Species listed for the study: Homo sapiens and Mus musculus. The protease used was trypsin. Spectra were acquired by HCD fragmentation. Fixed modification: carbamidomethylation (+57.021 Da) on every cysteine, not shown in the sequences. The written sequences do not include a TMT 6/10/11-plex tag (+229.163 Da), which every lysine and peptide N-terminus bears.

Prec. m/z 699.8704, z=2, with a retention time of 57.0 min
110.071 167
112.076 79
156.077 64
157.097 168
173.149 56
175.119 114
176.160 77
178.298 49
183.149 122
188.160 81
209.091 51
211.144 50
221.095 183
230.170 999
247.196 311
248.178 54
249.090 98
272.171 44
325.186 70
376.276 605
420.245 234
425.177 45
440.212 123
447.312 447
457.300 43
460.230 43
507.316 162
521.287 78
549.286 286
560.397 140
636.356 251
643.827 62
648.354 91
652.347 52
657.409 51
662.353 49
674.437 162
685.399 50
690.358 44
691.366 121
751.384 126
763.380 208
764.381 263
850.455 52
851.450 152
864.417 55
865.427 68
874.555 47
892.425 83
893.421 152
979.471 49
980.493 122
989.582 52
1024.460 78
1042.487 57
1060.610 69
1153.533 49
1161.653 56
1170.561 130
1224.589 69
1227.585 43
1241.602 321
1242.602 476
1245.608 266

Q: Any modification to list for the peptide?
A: Yes - oxidation to kynurenine on W1.

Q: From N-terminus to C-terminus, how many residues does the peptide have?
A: 7 residues in total.

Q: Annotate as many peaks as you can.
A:
- 376.276: y1 +K
- 507.316: y2 +M
- 636.356: y3 +E
- 751.384: y4 +D
- 850.455: y5 +V
- 420.245: b1 +W[Trp->Kynurenin]
- 549.286: b2 +E
- 648.354: b3 +V
- 763.380: b4 +D
- 892.425: b5 +E
- 521.287: a2
- 230.170: tag ion

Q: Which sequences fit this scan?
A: W[Trp->Kynurenin]EVDEMK, probable